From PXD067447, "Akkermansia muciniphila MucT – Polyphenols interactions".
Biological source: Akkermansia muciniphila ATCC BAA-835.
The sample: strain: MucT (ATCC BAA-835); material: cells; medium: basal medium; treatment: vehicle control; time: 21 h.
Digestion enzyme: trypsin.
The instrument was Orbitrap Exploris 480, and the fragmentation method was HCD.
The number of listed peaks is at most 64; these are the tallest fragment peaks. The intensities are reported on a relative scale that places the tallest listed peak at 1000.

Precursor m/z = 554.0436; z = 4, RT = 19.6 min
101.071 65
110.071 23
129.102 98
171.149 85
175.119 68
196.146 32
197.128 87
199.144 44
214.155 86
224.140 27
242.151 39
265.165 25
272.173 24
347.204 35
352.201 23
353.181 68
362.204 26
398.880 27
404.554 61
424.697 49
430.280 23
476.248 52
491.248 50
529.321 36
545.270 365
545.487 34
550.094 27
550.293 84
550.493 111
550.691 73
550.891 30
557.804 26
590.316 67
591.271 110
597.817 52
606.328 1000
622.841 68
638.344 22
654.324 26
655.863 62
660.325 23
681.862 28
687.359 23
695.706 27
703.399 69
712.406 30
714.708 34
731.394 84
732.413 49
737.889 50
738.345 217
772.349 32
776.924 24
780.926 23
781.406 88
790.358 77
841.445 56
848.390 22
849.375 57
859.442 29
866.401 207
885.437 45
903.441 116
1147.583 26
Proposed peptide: AGTSSKEELVPVRDGEQAALR
Match probability: 99%
Theoretical neutral mass: 2212.1448 Da; Intensity explained: 44%; Protein: DNA topoisomerase (Amuc_0898, B2UQJ6); Species: Akkermansia muciniphila; Order not fixed by the main ion series: T3-K6, V12-R13, D14-Q17, A18-L20
Peaks accounted for:
ion	m/z
y1+ +R	175.119
y4+ +AAL	430.280
y8+	859.442
y10++ +VR	557.804
y11++ +P	606.328
y11+++	404.554
y12++ +V	655.863
y13++ +L	712.406
y14++ +E	776.924
y15++ +E	841.445
y19+++	695.706
y20+++ +G	714.708
b8+	790.358
b9+ +L	903.441
b11++ +VP	550.293
y11-NH3++	597.817
y13-H2O++	703.399
b8-H2O+	772.349
b9-H2O+	885.437
a2+	101.071
internal VP	197.128
internal PVRDGE	654.324
Likely also present: QIQFDETAR, charge 2, m/z 554.27; its peaks: b2+ 242.151, y3+ 347.204, y4+ 476.248, y5+ 591.271, y6+ 738.345, y7+ 866.401